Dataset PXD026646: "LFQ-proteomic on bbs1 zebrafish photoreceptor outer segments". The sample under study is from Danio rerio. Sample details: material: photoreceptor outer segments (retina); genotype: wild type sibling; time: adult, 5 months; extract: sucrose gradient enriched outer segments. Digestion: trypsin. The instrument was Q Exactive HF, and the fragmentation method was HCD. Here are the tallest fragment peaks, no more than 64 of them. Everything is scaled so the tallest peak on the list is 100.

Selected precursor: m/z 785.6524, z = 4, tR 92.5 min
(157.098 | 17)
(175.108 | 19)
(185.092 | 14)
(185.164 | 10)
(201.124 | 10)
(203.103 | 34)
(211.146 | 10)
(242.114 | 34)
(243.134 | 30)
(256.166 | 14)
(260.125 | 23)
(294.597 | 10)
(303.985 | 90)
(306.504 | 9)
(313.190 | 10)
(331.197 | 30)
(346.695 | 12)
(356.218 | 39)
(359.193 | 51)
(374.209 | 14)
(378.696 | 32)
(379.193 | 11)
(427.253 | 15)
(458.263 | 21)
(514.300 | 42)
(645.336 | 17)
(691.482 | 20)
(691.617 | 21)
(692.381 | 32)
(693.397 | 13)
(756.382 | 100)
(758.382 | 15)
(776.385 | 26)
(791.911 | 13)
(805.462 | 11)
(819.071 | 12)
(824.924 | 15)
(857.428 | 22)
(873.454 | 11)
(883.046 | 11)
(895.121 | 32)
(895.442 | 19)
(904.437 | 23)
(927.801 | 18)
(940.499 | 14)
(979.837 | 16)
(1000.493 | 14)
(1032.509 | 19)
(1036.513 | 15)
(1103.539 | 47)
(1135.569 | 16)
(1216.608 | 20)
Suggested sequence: TTGVVLDAGDGVTHAVPIYEGFAIPHSIM[+15.9949]R (low)
Measured neutral mass: 3138.580 Da
Annotated peaks:
756.382  y6
359.193  b4
203.103  b2
242.114  b3-18
378.696  y6^2
692.381  y6-64
331.197  a4
260.125  b3
458.263  b5
175.108  a2
927.801  y26^3
979.837  y28^3
427.253  internal VVLD
185.092  b2-18
940.499  y8
256.166  internal GVV
374.209  internal PIY
346.695  y6-64^2
873.454  y15^2